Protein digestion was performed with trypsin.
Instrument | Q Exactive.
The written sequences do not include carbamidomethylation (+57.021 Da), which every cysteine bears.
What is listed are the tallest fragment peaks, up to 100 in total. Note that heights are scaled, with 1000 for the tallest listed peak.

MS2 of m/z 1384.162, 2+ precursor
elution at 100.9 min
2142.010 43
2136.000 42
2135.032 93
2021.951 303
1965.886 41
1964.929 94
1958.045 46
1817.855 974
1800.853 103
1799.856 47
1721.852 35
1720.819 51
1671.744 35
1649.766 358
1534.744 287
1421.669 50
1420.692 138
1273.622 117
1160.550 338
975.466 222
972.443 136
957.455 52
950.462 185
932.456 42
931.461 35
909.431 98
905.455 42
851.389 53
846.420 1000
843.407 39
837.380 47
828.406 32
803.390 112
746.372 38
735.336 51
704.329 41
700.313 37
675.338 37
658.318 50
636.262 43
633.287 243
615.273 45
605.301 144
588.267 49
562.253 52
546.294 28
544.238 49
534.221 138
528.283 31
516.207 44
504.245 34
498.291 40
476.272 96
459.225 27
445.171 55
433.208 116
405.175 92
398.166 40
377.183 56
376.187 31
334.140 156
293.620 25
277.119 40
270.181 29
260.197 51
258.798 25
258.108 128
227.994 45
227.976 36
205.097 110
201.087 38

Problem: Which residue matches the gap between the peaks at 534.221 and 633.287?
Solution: The residue matching the gap of 99.066 is valine (V), residue mass 99.068.

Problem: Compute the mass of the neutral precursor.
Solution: The expression (m/z − 1.00728) × 2 evaluates to 2766.309 Da.

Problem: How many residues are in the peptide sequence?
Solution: The peptide is 26 residues long.

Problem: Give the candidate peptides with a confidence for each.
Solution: AEGFEVLGFPAN(+0.98)NFLGQEPGSESEIK
ID confidence: 90%
Lower-ranked matches: AEGFEVLGFPANN(+0.98)FLGQEPGSESEIK, probability 10%
Same sequence; the site is what is uncertain.

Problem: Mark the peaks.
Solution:
b2: 201.087
int GF: 205.097
b3: 258.108
y2: 260.197
int VLG: 270.181
int FE: 277.119
int EGF: 334.140
int FEV: 376.187
a4: 377.183
int PAN(+0.98)N: 398.166
b4: 405.175
int GFEV: 433.208
y4: 476.272
b5-H2O: 516.207
b5: 534.221
b6-H2O: 615.273
b6: 633.287
int PAN(+0.98)NFL: 658.318
b7: 746.372
b8: 803.390
y8-H2O: 828.406
y8: 846.420
y17++: 909.431
b9-H2O: 932.456
b9: 950.462
y9-H2O: 957.455
y9: 975.466
y11: 1160.550
y12: 1273.622
y13: 1420.692
y14: 1534.744
y15: 1649.766
y16: 1720.819
y17-H2O: 1799.856
y17: 1817.855
y18: 1964.929
y19: 2021.951
y20: 2135.032